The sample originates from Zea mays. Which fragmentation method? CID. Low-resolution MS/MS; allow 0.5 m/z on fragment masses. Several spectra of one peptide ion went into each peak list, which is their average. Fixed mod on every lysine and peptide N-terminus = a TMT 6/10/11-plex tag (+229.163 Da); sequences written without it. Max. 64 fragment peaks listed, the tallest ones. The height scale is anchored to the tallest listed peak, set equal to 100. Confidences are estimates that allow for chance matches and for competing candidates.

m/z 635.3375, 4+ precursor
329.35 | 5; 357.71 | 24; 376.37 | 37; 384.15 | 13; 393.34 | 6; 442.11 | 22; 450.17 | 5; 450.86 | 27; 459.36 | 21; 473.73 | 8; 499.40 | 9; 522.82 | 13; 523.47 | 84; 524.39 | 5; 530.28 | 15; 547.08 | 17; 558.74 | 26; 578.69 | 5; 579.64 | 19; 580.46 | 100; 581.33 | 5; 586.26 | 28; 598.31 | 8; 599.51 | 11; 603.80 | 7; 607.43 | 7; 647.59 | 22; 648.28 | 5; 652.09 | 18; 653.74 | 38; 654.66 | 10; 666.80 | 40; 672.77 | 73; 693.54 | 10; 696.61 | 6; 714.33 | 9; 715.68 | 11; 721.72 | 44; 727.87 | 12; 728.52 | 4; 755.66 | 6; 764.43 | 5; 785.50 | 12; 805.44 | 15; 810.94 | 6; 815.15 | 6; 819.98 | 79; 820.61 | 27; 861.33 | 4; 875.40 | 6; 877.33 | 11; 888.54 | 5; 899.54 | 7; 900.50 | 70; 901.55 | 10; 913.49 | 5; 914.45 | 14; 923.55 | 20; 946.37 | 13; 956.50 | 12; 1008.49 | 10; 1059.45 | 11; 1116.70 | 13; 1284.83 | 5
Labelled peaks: 376.37 (y_1 +K), 523.47 (y_2 +F), 580.46 (y_3 +G), 693.54 (y_4 +L), 727.87 (y_11++), 819.98 (y_13++ +PS), 956.50 (y_16++ +SAD), 459.36 (b_2 +DN), 714.33 (b_5 +PAS), 785.50 (b_6 +A), 900.50 (b_7 +D), 450.86 (b_7++), 499.40 (b_8++ +P), 652.09 (b_11++ +SFA), 923.55 (b_16++), 1008.49 (b_18++ +LG), 607.43 (b_10-H2O++), 805.44 (b_14-H2O++), 524.39 (y_2 M+1), 581.33 (y_3 M+1), 901.55 (b_7 M+1)
ID: DNPASADPSFAPEVFALGFK (very strong)
Intensity explained: 48%
Bonds covered: 12 of 19
Order taken from the database: D1-N2, P3-A4, F10-A11, P12-A16